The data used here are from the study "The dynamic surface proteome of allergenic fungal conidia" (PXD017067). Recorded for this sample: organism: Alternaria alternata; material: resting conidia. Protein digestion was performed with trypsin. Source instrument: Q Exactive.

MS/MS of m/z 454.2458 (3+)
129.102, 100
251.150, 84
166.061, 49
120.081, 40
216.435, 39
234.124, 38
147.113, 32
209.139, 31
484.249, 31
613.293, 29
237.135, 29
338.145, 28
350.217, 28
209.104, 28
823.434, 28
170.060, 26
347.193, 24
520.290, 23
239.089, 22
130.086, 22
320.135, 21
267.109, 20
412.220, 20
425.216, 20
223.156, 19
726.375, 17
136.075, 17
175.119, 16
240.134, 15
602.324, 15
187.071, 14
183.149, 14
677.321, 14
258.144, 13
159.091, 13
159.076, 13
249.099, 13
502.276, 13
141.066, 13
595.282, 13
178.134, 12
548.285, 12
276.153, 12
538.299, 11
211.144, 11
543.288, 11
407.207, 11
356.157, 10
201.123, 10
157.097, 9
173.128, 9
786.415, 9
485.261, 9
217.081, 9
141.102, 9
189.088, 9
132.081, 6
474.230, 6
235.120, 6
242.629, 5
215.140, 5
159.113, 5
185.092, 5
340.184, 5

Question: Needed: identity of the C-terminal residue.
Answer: K, lysine.

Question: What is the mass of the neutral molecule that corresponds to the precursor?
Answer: Neutral mass = 3 × (m/z − 1.00728) = 1359.716 Da.

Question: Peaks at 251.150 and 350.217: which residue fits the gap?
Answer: The difference is 99.067, which corresponds to valine (V), residue mass 99.068.

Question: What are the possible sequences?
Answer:
1. IHVSTPLEHAEK (confidence 99%)

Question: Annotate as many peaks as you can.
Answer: 129.102 (y1-H2O), 251.150 (b2), 147.113 (y1), 484.249 (y4), 613.293 (y5), 338.145 (internal EHA), 350.217 (b3), 823.434 (y7), 347.193 (y3), 520.290 (b5-H2O), 130.086 (y1-NH3), 320.135 (internal EHA-H2O), 412.220 (y7++), 425.216 (internal HVST), 223.156 (a2), 726.375 (y6), 677.321 (internal PLEHAE), 258.144 (y2-H2O), 595.282 (y5-H2O), 548.285 (internal PLEHA), 276.153 (y2), 538.299 (b5), 543.288 (b10++), 242.629 (y4++), 340.184 (internal PLE)

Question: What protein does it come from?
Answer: Sulfate adenylyltransferase (MET3, A0A177E1R8, Alternaria alternata), residues 502 to 513.

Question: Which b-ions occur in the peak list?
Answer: b2, b3, b5 and b10.